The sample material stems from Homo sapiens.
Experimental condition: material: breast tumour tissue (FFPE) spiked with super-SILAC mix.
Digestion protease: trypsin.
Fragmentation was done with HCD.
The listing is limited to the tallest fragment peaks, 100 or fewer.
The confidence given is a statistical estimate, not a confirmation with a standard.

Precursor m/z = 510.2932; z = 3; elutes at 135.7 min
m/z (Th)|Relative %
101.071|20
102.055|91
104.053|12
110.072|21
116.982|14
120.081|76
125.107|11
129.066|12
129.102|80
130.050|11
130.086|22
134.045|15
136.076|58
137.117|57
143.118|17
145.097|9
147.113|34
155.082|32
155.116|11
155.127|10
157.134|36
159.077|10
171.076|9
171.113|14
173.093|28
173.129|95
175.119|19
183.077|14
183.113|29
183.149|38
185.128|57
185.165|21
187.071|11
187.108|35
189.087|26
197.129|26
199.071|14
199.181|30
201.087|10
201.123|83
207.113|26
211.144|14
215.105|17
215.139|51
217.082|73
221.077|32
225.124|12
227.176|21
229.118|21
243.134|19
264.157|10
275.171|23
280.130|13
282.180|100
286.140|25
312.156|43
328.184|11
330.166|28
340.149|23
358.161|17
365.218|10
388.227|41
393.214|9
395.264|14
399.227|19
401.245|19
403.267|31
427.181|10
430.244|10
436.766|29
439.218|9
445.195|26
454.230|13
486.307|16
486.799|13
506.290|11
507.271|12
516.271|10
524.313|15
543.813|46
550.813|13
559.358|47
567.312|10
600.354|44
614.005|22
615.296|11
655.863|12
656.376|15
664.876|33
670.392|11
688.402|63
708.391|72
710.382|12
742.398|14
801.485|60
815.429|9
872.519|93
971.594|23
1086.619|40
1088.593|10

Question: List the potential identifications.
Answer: LSEIDVALEGVKGAK
Confidence in the match: 99%

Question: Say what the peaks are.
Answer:
173.129  a2
872.519  y9
102.055  imm(E)
201.123  b2
129.102  y1-H2O
708.391  y14++
688.402  y7
801.485  y8
559.358  y6
543.813  y11++
600.354  y12++
312.156  b3-H2O
1086.619  y11
147.113  y1
664.876  y13++
403.267  y4
183.113  b2-H2O
436.766  y9++
330.166  b3
445.195  int SEID
286.140  int DVA
340.149  int EID-H2O
275.171  y3
971.594  y10
130.086  y1-NH3
401.245  y8++
399.227  int IDVA
358.161  int EID
670.392  y7-H2O

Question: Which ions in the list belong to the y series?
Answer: y1, y3, y4, y6, y7, y8, y9, y10, y11, y12, y13 and y14.

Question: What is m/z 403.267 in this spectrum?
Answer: Ion y4 is the peak at m/z 403.267: the last 4 residues (KGAK), charge 1+.

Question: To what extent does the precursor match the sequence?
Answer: Theory gives m/z 510.2909; the error is then +4.5 ppm.

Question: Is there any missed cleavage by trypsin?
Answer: Total missed: 1 (after K12).